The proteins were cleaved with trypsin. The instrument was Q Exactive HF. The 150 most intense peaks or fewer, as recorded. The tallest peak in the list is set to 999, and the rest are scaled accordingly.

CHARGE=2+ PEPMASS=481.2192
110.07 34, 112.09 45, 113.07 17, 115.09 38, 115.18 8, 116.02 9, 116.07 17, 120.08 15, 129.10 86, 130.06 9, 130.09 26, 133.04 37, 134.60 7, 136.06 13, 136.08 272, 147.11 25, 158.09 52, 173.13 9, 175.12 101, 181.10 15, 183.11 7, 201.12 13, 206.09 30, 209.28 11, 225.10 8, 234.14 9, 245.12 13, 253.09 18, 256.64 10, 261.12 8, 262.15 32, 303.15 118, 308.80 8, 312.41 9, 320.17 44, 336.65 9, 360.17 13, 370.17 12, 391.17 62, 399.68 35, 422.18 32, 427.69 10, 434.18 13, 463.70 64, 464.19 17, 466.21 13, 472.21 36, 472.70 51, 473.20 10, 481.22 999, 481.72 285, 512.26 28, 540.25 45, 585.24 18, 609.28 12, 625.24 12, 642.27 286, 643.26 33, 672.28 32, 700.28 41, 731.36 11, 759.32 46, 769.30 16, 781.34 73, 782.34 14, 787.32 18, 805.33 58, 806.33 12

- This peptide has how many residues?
  7 amino acid residues.

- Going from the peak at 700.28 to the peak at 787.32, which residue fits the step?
  The gap equals 87.04 and corresponds to serine (S), which has a residue mass of 87.03.

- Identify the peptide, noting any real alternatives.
  YRGYC(cam)SR 99%

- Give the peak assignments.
  112.09 = R-NH3 immonium | 133.04 = C(cam) immonium | 136.08 = Y immonium | 158.09 = y1-NH3+ | 175.12 = y1+ | 245.12 = y2-NH3+ | 262.15 = y2+ | 303.15 = b2-NH3+ | 320.17 = b2+ | 360.17 = b3-NH3+ | 391.17 = y6-NH3++ | 399.68 = y6++ | 422.18 = y3+ | 472.21 = precursor-H2O++ | 472.70 = precursor-NH3++ | 473.20 = precursor-NH3++ isotope | 481.22 = precursor++ | 481.72 = precursor++ isotope | 512.26 = a4+ | 540.25 = b4+ | 585.24 = y4+ | 625.24 = y5-NH3+ | 642.27 = y5+ | 643.26 = y5+ isotope | 672.28 = a5+ | 700.28 = b5+ | 759.32 = a6+ | 769.30 = b6-H2O+ | 781.34 = y6-NH3+ | 787.32 = b6+

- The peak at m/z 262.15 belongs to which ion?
  m/z 262.15, ion y2+, the last 2 residues (SR), charge 1+.

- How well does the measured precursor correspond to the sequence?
  Since the calculated m/z is 481.2191, the error works out to +0.3 ppm.

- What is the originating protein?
  Signal recognition particle subunit SRP68 (SRP68, Q9UHB9), residues 83 to 89.